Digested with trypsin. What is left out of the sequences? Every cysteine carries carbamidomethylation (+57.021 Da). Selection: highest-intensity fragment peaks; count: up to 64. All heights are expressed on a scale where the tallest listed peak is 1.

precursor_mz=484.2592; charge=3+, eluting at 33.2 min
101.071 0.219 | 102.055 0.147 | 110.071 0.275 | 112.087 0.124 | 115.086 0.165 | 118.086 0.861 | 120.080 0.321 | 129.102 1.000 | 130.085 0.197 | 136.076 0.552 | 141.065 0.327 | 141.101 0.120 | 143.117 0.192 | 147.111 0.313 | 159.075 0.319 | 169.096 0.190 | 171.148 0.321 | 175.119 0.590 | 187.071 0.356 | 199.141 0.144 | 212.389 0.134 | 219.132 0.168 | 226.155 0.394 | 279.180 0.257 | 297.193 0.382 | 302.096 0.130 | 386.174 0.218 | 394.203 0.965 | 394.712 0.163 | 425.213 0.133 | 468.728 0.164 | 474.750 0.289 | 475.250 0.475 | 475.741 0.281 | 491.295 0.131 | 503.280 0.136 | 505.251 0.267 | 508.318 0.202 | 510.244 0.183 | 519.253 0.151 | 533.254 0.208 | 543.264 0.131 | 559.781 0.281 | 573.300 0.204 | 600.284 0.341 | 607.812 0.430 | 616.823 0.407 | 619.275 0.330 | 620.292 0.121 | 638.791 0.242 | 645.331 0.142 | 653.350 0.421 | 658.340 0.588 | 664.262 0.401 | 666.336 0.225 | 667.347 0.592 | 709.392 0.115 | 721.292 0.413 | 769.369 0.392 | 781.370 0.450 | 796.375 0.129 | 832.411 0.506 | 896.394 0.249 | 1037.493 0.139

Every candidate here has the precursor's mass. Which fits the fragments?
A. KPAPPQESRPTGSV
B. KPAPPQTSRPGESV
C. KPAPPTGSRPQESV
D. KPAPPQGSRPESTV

Best fit: D
Matches (b and y ions) = 6 for A, 6 for B, 5 for C and 9 for D.

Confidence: firm
Identified fragments: 118.086 (y1 +V); 219.132 (y2 +T); 832.411 (y8); 226.155 (b2 +KP); 297.193 (b3 +A); 491.295 (b5 +PP); 573.300 (b11^2+); 616.823 (b12^2+ +S); 667.347 (b13^2+ +T); 279.180 (b3-18); 607.812 (b12-18^2+); 658.340 (b13-18^2+); 101.071 (Q immonium); 102.055 (E immonium); 112.087 (R-17 immonium)